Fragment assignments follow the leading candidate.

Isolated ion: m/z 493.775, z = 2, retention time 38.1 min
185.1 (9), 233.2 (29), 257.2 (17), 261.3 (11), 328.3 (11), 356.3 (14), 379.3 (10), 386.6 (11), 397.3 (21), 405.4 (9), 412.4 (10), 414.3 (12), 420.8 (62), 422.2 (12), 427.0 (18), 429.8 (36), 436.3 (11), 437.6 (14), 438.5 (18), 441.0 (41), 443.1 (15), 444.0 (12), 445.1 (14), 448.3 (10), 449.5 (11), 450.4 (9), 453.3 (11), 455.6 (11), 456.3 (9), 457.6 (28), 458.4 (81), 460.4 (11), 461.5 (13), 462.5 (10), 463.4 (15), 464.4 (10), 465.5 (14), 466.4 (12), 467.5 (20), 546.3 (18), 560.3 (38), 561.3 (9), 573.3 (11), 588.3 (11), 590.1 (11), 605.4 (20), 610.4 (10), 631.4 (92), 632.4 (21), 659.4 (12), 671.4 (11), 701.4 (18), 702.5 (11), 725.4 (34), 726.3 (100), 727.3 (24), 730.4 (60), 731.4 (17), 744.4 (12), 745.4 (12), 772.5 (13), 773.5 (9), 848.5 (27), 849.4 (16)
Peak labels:
- b3, 257.2
- y3-18, 379.3
- y3, 397.3
- y7^2+, 429.8
- y8^2+, 458.4
- y4, 560.3
- y4 13C, 561.3
- b6-17, 573.3
- y5, 631.4
- y5 13C, 632.4
- y6, 730.4
- y6 13C, 731.4
Peptide: AGQVAYLEK(+8) 0.99
PTMs: a heavy SILAC label on K9
Monoisotopic mass: 985.5324 Da
Cleavages seen: 6 of 8
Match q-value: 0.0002
Order not fixed by the main ion series: L7-K9

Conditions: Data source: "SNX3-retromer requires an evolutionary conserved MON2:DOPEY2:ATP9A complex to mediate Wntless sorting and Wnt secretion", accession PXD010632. Source organism: Homo sapiens. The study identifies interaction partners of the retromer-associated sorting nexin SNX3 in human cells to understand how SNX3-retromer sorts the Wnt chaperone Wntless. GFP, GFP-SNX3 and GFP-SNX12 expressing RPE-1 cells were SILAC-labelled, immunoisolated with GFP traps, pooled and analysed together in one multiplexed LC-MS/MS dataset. Experimental condition: strain: RPE-1; material: cell lysate; extract: GFP nanotrap immunoprecipitation; silac channels: GFP (light), GFP-SNX3 (medium), GFP-SNX12 (heavy). Protease: trypsin. Instrument and fragmentation method: LTQ Orbitrap Velos, CID. Low-resolution MS/MS; allow 0.5 m/z on fragment masses.